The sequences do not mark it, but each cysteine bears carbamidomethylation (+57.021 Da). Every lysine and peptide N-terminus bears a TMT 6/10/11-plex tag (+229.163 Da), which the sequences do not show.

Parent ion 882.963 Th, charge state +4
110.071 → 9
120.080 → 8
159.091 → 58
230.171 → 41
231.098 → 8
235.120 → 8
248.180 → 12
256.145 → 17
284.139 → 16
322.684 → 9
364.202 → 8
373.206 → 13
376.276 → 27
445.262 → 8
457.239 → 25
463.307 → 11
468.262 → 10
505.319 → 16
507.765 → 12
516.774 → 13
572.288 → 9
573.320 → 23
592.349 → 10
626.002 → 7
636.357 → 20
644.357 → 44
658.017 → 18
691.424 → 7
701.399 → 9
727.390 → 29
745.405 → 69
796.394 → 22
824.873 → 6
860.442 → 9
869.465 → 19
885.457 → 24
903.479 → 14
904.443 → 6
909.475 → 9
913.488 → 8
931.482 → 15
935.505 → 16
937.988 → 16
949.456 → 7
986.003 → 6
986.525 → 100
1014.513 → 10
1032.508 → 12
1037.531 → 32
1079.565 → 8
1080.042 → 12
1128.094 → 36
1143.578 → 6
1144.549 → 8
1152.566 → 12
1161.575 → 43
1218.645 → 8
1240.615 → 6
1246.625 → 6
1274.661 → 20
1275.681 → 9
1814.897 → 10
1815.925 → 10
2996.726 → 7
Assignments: imm(H) 110.071 | imm(W) 159.091 | cleaved tag 230.171 | int(TE) 231.098 | int(PH) 235.120 | int(PW-CO) 256.145 | int(PW) 284.139 | y1 376.276 | b3 445.262 | y2 505.319 | b4 573.320 | y3 636.357 | b5 644.357 | y13(3+) 658.017 | int(EKVD) 701.399 | b6-H2O 727.390 | b6 745.405 | y4 796.394 | y11(2+) 869.465 | y5 909.475 | b7 931.482 | y13(2+) 986.525 | b8-H2O 1014.513 | y7 1037.531 | y14(2+) 1079.565 | y15(2+) 1128.094 | b9-NH3 1144.549 | y8 1152.566 | b9 1161.575 | b10 1274.661
Interpretation: SGAQATWTELPWPHEKVDGALCMEK
Match confidence: 99%
Modifications: only the fixed ones
Calculated monoisotopic mass: 3527.8150 Da
Matched intensity: 68%
Bonds covered: 17 of 24
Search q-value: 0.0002
Source protein: Hemopexin (HPX, P02790)
Location: 387-411
Order not fixed by the main ion series: S1-A3, T8-E9, P13-H14, E15-V17, G19-A20

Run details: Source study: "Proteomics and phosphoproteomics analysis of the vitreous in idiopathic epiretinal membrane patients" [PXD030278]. The biological source of the sample is Homo sapiens. Experimental condition: material: vitreous humor. The enzyme used for digestion was trypsin. Instrument and fragmentation method: Orbitrap Exploris 480, HCD.